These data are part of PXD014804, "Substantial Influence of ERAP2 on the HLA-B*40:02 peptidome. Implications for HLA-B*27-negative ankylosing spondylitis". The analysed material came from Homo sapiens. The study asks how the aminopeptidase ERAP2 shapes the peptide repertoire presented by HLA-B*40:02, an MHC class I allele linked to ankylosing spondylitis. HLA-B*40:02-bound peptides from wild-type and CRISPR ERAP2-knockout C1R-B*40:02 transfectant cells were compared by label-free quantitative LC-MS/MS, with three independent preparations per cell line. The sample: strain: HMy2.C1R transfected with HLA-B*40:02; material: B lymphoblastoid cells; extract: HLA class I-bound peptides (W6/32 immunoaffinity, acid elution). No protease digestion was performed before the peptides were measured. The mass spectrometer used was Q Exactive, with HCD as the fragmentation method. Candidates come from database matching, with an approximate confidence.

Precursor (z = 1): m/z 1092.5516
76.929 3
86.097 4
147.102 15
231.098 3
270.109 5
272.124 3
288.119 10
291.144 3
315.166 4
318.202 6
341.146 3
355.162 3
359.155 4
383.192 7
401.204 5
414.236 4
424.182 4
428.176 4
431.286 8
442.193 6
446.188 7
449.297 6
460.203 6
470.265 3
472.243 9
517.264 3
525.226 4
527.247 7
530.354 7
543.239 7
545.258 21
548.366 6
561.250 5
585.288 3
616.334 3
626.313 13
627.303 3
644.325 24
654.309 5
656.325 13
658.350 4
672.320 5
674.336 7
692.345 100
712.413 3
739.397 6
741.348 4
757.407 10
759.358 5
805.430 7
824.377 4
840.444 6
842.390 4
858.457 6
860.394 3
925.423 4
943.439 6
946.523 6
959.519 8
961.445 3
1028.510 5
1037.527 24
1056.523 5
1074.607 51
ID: GETLPSSSTTL
Estimated confidence: 90%
Other possibilities: n/a
Modifications: none
Mass error: +8.9 ppm
Intensity explained: 39%
From protein: E3 SUMO-protein ligase ZNF451 (ZNF451, Q9Y4E5)
Position in protein: 568-578
Precursor neutral mass: 1091.544 Da
Residues the ladder does not order: G1-T3, P5-S6
Annotated peaks:
m/z 692.345: y7
m/z 805.430: y8
m/z 288.119: b3
m/z 401.204: b4
m/z 585.288: b6
m/z 672.320: b7
m/z 759.358: b8
m/z 860.394: b9
m/z 961.445: b10
m/z 674.336: y7-H2O
m/z 654.309: b7-H2O
m/z 741.348: b8-H2O
m/z 842.390: b9-H2O
m/z 943.439: b10-H2O
m/z 644.325: a7
m/z 272.124: internal-PSS
m/z 359.155: internal-PSSS
m/z 460.203: internal-PSSST
m/z 561.250: internal-PSSSTT
m/z 86.097: immonium L/I